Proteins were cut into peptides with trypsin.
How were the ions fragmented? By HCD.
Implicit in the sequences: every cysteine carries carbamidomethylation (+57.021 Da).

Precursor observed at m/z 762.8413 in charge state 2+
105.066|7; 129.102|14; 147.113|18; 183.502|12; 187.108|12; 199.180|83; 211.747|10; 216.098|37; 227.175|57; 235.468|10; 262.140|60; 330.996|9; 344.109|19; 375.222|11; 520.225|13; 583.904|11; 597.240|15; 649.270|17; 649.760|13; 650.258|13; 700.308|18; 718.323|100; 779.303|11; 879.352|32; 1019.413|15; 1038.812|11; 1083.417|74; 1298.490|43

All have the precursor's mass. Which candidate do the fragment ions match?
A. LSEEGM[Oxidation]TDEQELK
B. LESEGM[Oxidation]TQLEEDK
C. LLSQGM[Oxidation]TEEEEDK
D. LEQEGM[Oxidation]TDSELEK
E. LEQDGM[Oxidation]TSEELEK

C: LLSQGM[Oxidation]TEEEEDK. A count of matched b and y ions gives 2 for A, 3 for B, 9 for C, 1 for D and 2 for E.

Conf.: 99%
Matched peaks: y(1) at 147.113; y(2) at 262.140; y(4) at 520.225; y(5) at 649.270; y(7) at 879.352; y(9) at 1083.417; y(11) at 1298.490; y(11)^2 at 649.760; b(2) at 227.175; y(1)-H2O at 129.102; y(9)-CH4SO at 1019.413; y(10)-H2O^2 at 597.240; a(2) at 199.180; int(SQ) at 216.098; y(11)^2 iso1 at 650.258